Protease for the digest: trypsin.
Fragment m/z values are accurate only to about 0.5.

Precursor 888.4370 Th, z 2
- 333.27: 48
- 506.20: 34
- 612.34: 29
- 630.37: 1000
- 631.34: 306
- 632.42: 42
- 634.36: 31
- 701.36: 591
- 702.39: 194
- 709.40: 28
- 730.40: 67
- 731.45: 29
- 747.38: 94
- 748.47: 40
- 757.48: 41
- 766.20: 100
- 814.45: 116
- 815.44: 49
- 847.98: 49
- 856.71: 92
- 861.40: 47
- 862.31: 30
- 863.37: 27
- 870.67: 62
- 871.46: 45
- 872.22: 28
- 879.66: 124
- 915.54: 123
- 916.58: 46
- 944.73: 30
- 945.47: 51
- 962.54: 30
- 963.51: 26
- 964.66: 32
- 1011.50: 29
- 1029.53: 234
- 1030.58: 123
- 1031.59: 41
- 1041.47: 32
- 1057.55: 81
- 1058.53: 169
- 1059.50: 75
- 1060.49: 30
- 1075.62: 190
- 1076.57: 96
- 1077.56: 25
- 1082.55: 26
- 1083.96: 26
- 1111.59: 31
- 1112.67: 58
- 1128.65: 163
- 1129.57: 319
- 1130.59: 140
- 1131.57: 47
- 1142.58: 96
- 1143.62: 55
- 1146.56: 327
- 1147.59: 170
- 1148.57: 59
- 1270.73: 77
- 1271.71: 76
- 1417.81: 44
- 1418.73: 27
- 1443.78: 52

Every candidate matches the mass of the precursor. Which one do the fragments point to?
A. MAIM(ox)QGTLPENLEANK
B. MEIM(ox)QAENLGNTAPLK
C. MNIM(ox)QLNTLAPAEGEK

Answer C: MNIM(ox)QLNTLAPAEGEK.

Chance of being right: 99%
Identified fragments:
y6	630.37
y7	701.36
b10	1146.56
b10-NH3	1129.57
y6 M+1	631.34
y10	1029.53
y7 M+1	702.39
b9	1075.62
b10 M+1	1147.59
b9-NH3	1058.53
b10-H2O	1128.65
b10-NH3 M+1	1130.59
p-H2O²⁺	879.66
y10 M+1	1030.58
y9	915.54
y8	814.45
y14²⁺	766.20
y11	1142.58
b9 M+1	1076.57
b6	747.38
b9-H2O	1057.55
y12	1270.73
y12 M+1	1271.71
b9-NH3 M+1	1059.50
b6-NH3	730.40
y11 M+1	1143.62
b13	1443.78
b8-NH3	945.47
y8 M+1	815.44
y3	333.27
b7	861.40
y9 M+1	916.58
y13	1417.81
b6 M+1	748.47
b4	506.20
b5	634.36
b7 M+1	862.31
b8	962.54
y6-H2O	612.34
b6-NH3 M+1	731.45
y10-H2O	1011.50
y13²⁺	709.40
y13 M+1	1418.73